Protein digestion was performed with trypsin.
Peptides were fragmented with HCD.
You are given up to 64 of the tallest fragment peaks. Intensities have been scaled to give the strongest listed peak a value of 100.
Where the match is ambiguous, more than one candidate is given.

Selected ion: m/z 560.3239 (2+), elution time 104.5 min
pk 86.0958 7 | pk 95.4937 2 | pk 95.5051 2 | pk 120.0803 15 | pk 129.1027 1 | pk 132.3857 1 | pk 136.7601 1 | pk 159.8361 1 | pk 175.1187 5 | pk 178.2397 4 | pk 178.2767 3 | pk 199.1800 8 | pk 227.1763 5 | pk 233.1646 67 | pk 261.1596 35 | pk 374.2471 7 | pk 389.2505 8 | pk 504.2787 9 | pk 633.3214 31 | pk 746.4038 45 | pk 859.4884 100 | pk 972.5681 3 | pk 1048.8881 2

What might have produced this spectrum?
- FILLEDLTR [0.99]

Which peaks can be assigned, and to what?
86.0958 (imm(L/I)) | 120.0803 (imm(F)) | 175.1187 (y1) | 199.1800 (IL-CO internal) | 227.1763 (IL internal) | 233.1646 (a2) | 261.1596 (b2) | 374.2471 (b3) | 389.2505 (y3) | 504.2787 (y4) | 633.3214 (y5) | 746.4038 (y6) | 859.4884 (y7) | 972.5681 (y8)

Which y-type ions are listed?
y1, y3, y4, y5, y6, y7 and y8.

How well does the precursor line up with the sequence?
Calculated m/z: 560.3241; error: -0.3 ppm.

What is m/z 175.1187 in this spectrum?
Peak m/z 175.1187 -> y1: the last residue (R), charge 1+.

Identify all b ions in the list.
b2 and b3.